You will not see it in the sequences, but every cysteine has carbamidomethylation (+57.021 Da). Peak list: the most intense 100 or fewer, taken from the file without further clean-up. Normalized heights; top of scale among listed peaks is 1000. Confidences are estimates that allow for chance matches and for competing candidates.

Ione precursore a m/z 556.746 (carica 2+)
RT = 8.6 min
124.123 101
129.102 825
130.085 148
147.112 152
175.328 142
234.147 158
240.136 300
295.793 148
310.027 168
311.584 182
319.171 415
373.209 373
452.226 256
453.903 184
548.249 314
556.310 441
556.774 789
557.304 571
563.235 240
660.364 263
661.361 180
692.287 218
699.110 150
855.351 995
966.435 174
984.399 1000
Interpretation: KEYEEDGSR [99%]
Molecular formula: C45H69N13O20
Calculated monoisotopic mass: 1111.4782 Da
Matched intensity: 36%
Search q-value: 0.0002
From protein: Beta-centractin (Actr1b, Q8R5C5)
Residues: 361-369
Species: Mus musculus
Residues whose order the peaks leave open: E5-D6, G7-R9
Peak identities: y8 (984.399); y7 (855.351); y3 (319.171); b2-H2O (240.136); y5 (563.235); y6 (692.287)

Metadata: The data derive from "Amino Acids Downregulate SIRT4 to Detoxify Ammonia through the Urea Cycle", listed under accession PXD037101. The origin of the sample is Mus musculus. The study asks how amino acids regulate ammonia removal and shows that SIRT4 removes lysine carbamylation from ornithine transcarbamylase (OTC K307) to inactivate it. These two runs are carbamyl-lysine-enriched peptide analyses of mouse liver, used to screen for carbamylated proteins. Recorded for this sample: material: liver; extract: carbamyl-lysine peptide immunoenrichment. The sample was digested using trypsin. The instrument was Orbitrap Fusion Lumos, and the fragmentation method was HCD.